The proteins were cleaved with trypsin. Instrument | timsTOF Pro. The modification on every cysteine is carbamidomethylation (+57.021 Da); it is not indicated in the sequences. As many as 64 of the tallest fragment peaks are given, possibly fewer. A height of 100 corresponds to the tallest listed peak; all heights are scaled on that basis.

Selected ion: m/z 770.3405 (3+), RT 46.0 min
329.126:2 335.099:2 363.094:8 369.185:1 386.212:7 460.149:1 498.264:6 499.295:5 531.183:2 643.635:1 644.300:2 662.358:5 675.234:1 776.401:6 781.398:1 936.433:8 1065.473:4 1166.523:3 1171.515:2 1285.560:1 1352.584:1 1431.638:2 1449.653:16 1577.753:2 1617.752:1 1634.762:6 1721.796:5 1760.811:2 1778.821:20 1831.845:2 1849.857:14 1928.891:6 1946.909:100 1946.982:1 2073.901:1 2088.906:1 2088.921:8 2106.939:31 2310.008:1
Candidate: SDCPAGSGKPWTECNYLPNR (prob. 0.99)
Elemental formula: C97H145N29O33S2
Calculated mass: 2308.0001 Da
Precursor mass error: -0.2 ppm
Identified fragments: int(CPA) at 329.126, a3 at 335.099, b3 at 363.094, y3-NH3 at 369.185, y3 at 386.212, b4 at 460.149, int(PAGSGK) at 498.264, y4 at 499.295, b5 at 531.183, y5 at 662.358, b7 at 675.234, y6 at 776.401, y7 at 936.433, y8 at 1065.473, y9 at 1166.523, y10 at 1352.584, y11-H2O at 1431.638, y11 at 1449.653, y12 at 1577.753, y13-NH3 at 1617.752, y13 at 1634.762, y14 at 1721.796, y15-H2O at 1760.811, y15 at 1778.821, y16-H2O at 1831.845, y16 at 1849.857, y17-H2O at 1928.891, y17 at 1946.909, y18-H2O at 2088.921, y18 at 2106.939